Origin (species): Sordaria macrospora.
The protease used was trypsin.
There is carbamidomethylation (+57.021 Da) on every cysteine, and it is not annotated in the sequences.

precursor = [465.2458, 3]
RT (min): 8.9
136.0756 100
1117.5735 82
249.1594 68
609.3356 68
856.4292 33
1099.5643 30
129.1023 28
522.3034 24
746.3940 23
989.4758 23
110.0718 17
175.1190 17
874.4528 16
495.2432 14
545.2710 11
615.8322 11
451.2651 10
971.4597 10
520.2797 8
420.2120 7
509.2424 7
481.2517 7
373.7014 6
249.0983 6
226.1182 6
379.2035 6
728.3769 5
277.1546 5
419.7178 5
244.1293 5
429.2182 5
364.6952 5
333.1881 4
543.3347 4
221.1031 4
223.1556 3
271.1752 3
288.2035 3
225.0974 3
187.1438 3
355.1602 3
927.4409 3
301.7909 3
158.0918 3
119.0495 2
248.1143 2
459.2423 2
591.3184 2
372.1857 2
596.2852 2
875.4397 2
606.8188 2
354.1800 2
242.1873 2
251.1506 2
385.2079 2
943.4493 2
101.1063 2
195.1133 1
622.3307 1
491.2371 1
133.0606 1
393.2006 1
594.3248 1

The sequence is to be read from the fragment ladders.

The precursor at m/z 465.2458, charge 3+, has a neutral mass of 1392.716 Da.

Start at 19.018 (water plus a proton) and follow the y series from the C-terminus:
y1 175.1190: +156.1012 = R
y2 288.2035: +113.0845 = L/I
y3 451.2651: +163.0616 = Y
y4 522.3034: +71.0383 = A
y5 609.3356: +87.0322 = S
y6 746.3940: +137.0584 = H
y7 874.4528: +128.0588 = Q
y8 989.4758: +115.0230 = D
y9 1117.5735: +128.0977 = K
Delta mass, final y ion to intact peptide (MH+): 276.15 = possibly L/I + Y (order not shown)

In the b series, reading runs from the N-terminus and begins at a proton (1.007):
b2 277.1546: +276.1473 = possibly L/I + Y (order not shown)
b4 520.2797: +243.1251 = possibly D + K, or R + S (order not shown)

These steps get as far as {276.1473}KDQHSAYLR, leaving the gaps open. I and L are not distinguished.

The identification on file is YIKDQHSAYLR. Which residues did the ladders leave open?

- YI: calculated 276.147, observed 276.1473
Peptide mass: 1392.715 Da (calculated).

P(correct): 99%
Identified fragments:
| m/z | ion |
|---|---|
| 101.1063 | imm. K |
| 110.0718 | imm. H |
| 136.0756 | imm. Y |
| 158.0918 | y1-NH3 |
| 175.1190 | y1 |
| 225.0974 | internal-HS |
| 242.1873 | internal-IK |
| 244.1293 | internal-KD |
| 249.1594 | a2 |
| 271.1752 | y2-NH3 |
| 277.1546 | b2 |
| 288.2035 | y2 |
| 364.6952 | y6-H2O^2+ |
| 372.1857 | internal-KDQ |
| 373.7014 | y6^2+ |
| 393.2006 | b6^2+ |
| 429.2182 | y7-NH3^2+ |
| 451.2651 | y3 |
| 459.2423 | prec-H2O^3+ |
| 495.2432 | y8^2+ |
| 520.2797 | b4 |
| 522.3034 | y4 |
| 609.3356 | y5 |
| 615.8322 | y10^2+ |
| 728.3769 | y6-H2O |
| 746.3940 | y6 |
| 874.4528 | y7 |
| 989.4758 | y8 |
| 1099.5643 | y9-H2O |
| 1117.5735 | y9 |